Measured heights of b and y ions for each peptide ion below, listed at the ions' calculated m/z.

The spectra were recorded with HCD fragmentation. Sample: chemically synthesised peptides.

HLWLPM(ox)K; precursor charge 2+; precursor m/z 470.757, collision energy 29
147.11:15 y1
251.15:76 b2
294.15:8 y2
324.19:5 b5 2+
391.20:100 y3
437.23:21 b3
504.29:10 y4
550.31:48 b4
647.37:3 b5
690.36:28 y5
794.40:4 b6
803.45:14 y6

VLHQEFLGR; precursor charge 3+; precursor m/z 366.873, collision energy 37
173.12:3 y3 2+
175.12:62 y1
232.14:96 y2
239.64:3 b4 2+
345.22:100 y3
350.22:43 b3
443.73:29 y7 2+
478.28:13 b4
492.29:45 y4
607.32:9 b5
621.34:44 y5
749.39:78 y6
886.45:3 y7

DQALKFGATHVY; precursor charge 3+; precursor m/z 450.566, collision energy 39
182.08:46 y1
244.09:100 b2
281.15:27 y2
295.65:2 y5 2+
315.13:39 b3
416.22:4 b8 2+
418.21:52 y3
428.21:3 b4
461.74:13 y8 2+
518.28:3 y9 2+
519.26:23 y4
590.29:10 y5
647.31:34 y6
794.38:35 y7
922.48:10 y8

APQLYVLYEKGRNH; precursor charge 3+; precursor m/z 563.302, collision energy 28
156.08:10 y1
169.10:27 b2
242.12:2 y4 2+
270.12:2 y2
297.16:12 b3
306.17:7 y5 2+
370.69:4 y6 2+
410.24:11 b4
426.22:2 y3
452.23:14 y7 2+
483.24:22 y4
508.77:22 y8 2+
558.30:30 y9 2+
573.30:3 b5
603.33:1 b10 2+
611.34:13 y5
639.83:71 y10 2+
672.37:4 b6
696.38:100 y11 2+
740.38:17 y6
760.40:98 y12 2+
766.91:2 b13 2+
785.46:4 b7
808.93:15 y13 2+
903.44:12 y7
1016.53:7 y8
1115.60:3 y9
1278.66:2 y10